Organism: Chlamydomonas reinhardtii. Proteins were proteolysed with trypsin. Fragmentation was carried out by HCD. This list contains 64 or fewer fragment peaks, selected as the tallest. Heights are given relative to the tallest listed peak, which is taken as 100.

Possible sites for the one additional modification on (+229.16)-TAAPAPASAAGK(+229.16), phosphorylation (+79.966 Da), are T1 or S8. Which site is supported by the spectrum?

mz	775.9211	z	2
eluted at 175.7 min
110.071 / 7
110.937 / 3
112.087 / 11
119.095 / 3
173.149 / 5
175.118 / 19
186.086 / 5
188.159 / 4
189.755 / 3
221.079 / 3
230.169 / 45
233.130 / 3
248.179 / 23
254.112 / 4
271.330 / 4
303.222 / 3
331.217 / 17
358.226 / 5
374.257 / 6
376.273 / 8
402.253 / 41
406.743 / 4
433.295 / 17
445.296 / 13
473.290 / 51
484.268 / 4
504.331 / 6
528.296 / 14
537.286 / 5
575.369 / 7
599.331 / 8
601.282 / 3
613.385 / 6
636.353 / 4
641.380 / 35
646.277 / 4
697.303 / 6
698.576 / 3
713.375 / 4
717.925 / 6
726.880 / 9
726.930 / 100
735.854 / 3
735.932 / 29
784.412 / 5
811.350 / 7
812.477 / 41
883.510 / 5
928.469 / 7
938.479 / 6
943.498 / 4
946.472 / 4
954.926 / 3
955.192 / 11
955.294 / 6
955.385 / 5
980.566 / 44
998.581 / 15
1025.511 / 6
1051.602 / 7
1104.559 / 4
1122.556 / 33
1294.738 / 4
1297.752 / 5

The peptide is (+229.16)-TAAPAPAS(+79.97)AAGK(+229.16), with the modification on S8. The fragment evidence, b2 at 402.253, b3 at 473.290 and b5 at 641.380, agrees with S8 but not with T1.

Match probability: 99%
Matched peaks:
  376.273 y1
  433.295 y2
  504.331 y3
  575.369 y4
  331.217 b1
  402.253 b2
  473.290 b3
  641.380 b5
  812.477 y7-H3PO4
  406.743 y7-H3PO4++
  883.510 y8-H3PO4
  980.566 y9-H3PO4
  1051.602 y10-H3PO4
  303.222 a1
  374.257 a2
  445.296 a3
  613.385 a5
  726.930 precursor-H3PO4++
  230.169 whole tag